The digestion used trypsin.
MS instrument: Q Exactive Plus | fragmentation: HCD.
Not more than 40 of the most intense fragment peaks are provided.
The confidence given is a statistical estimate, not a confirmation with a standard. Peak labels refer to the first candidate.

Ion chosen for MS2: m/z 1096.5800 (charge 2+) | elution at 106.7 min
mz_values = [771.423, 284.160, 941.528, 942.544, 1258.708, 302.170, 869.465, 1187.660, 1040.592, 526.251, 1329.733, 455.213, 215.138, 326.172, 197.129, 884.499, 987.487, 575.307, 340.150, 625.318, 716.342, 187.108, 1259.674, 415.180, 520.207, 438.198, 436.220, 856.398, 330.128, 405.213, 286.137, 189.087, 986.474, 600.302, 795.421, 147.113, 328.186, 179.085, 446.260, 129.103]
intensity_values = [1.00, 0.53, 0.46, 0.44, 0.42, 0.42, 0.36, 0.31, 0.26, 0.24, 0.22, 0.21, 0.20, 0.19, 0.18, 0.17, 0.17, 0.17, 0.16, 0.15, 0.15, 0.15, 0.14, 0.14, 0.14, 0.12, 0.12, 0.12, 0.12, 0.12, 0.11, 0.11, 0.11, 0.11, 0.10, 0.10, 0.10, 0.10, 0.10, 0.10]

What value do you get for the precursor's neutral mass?
2191.145 Da, obtained as 2 × (m/z − 1.00728).

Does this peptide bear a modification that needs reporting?
No, there is none to report.

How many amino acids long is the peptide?
Residue count: 21.

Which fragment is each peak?
147.113  y1
446.260  y4
575.307  y5
771.423  y7
884.499  y8
941.528  y9
1040.592  y10
1187.660  y11
1258.708  y12
1329.733  y13
189.087  b2
302.170  b3
716.342  b7
129.103  y1-18
284.160  b3-18
987.487  b10-18
197.129  int PV
326.172  int PVE
330.128  int EEA
415.180  int IADD
455.213  int PVEE
526.251  int PVEEA
625.318  int PVEEAV

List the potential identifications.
{"TSIIADDFAAFVGLPVEEAVK": "99%"}

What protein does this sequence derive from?
COP9 signalosome complex subunit 8 (COPS8, Q99627), residues 126 to 146.

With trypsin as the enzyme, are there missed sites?
The peptide contains none.

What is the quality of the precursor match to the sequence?
The error is +1.9 ppm, given a calculated m/z of 1096.5779.

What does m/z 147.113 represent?
The peak at m/z 147.113 is assigned to y1, which represents the last residue (K), charge 1+.